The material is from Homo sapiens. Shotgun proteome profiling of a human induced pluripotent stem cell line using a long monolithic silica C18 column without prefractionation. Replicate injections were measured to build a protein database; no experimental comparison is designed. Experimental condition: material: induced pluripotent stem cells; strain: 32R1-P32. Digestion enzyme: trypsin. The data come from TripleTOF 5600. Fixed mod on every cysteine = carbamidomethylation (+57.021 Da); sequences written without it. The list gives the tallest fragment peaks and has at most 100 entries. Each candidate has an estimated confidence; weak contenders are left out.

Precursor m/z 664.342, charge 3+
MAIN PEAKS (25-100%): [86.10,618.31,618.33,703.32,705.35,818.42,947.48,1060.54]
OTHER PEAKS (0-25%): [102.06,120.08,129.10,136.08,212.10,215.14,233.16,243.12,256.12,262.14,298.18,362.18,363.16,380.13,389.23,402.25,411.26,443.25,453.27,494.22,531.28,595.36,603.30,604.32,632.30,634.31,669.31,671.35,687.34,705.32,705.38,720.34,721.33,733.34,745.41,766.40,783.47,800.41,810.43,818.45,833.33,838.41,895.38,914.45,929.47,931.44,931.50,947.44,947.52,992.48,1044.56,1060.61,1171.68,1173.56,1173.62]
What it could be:
  IFQNMSPLLELSSENLR: 99%
Chemical formula: C87H143N23O28S | Monoisotopic mass: 1990.0194 Da | Intensity explained: 44% | Bond coverage: 9 of 16 | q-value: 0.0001 | Protein: Importin-11 (IPO11, Q9UI26) | Residues: 688-704 | Measured neutral mass: 1990.004 Da | Order not shown by the fragments: I1-M5, P7-L8, N15-R17
Peak labels:
- immonium L/I, 86.10
- immonium F, 120.08
- a2, 233.16
- internal SPL, 298.18
- y3, 402.25
- internal SPLL, 411.26
- y4, 531.28
- y5, 618.33
- b5, 634.31
- y6-H2O, 687.34
- b6-H2O, 703.32
- y6, 705.35
- b6, 721.33
- y7, 818.45
- b8-NH3, 914.45
- y8-H2O, 929.47
- y8, 947.48
- b9, 1044.56
- y9, 1060.54